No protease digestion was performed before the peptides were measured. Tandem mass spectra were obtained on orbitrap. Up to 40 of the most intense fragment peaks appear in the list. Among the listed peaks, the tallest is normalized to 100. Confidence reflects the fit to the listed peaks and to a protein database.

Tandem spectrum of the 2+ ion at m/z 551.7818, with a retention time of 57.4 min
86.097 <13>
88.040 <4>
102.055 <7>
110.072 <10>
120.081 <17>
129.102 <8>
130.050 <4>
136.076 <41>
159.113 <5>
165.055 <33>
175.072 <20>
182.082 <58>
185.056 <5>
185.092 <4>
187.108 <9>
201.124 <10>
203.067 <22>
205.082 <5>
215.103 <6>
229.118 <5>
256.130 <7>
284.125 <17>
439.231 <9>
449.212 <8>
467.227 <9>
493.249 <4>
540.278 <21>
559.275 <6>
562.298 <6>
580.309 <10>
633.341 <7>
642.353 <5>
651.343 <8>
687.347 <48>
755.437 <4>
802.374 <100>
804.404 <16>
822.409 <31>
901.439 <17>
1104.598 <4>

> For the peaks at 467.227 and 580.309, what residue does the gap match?
Here the gap is 113.082, a match for leucine or isoleucine (L/I) with its residue mass of 113.084.

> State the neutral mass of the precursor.
The value is 1101.549 Da, the product of (m/z − 1.00728) and 2.

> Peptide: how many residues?
Length: 10 residues.

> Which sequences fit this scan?
ETVHLANGVY, probability 0.99

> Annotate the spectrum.
182.082 is y1, 467.227 is b4, 580.309 is b5, 651.343 is b6, 822.409 is b8, 449.212 is b4-H2O, 562.298 is b5-H2O, 633.341 is b6-H2O, 804.404 is b8-H2O, 102.055 is a1, 439.231 is a4, 86.097 is imm(L/I), 110.072 is imm(H), 136.076 is imm(Y)

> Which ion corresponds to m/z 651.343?
The signal at m/z 651.343 corresponds to b6, namely the first 6 residues (ETVHLA), charge 1+.